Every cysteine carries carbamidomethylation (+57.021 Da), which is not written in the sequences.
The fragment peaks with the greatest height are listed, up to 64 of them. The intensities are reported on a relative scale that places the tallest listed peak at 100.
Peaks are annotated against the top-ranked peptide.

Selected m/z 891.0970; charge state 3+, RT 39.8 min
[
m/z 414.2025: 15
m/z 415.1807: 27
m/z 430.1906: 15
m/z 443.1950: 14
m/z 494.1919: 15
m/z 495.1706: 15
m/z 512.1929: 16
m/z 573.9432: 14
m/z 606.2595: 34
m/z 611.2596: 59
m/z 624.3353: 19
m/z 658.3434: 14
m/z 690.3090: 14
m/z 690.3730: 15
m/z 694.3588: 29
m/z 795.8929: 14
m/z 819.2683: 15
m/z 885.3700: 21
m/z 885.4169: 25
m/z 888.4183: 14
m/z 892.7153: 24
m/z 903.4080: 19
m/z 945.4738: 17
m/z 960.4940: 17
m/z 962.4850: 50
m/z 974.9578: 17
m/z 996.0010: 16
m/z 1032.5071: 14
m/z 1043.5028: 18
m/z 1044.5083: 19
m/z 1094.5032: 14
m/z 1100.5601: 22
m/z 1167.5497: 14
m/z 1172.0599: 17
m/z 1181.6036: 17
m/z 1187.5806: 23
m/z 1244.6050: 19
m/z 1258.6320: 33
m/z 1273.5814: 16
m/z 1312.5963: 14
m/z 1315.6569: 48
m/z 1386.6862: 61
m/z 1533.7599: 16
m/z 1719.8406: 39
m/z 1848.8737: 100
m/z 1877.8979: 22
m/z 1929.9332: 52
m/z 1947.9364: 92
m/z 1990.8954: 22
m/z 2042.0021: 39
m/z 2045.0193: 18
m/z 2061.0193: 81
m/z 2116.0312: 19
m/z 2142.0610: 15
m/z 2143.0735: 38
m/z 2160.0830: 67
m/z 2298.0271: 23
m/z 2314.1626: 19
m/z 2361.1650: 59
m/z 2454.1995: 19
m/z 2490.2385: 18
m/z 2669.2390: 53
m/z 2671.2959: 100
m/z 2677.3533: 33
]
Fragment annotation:
* 512.19 = y4
* 611.26 = y5 +V
* 962.49 = b9
* 1187.58 = b11 +PQ
* 1258.63 = b12 +A
* 1315.66 = b13 +G
* 658.34 = b13++
* 1386.69 = b14 +A
* 1533.76 = b15 +F
* 795.89 = b16++ +G
* 1719.84 = b17 +E
* 1848.87 = b18 +E
* 1947.94 = b19 +V
* 2061.02 = b20 +I
* 2160.08 = b21 +V
* 2361.17 = b23 +NS
* 2490.24 = b24 +E
* 494.19 = y4-H2O
* 495.17 = y4-NH3
* 443.20 = b5-H2O
* 606.26 = b6-H2O
* 945.47 = b9-NH3
* 1929.93 = b19-H2O
* 2142.06 = b21-H2O
* 2143.07 = b21-NH3
* 1172.06 = b23-H2O++
* 885.42 = prec-NH3+++
* 415.18 = internal GEEV
* 430.19 = internal VNSE
ID: ASNSTYKPLPQAGAFGEEVIVNSEY (prob. 0.99)
Modifications: none; Formula: C119H179N29O41; Precursor mass error: -4.5 ppm; Matched intensity: 58%; Protein's organism: Escherichia coli; Observed mass: 2670.269 Da

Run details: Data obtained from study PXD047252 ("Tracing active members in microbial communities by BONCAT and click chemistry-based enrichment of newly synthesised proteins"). The study covers Saccharomyces cerevisiae and Escherichia coli str. K-12 substr. W3110. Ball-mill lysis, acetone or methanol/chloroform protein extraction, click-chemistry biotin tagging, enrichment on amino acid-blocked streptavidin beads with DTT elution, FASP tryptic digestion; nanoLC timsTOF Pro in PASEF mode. Recorded for this sample: extract: newly synthesised protein eluate (amino acid-blocked streptavidin beads). The peptides result from digestion with trypsin. Spectrometer: Bruker Daltonics timsTOF series.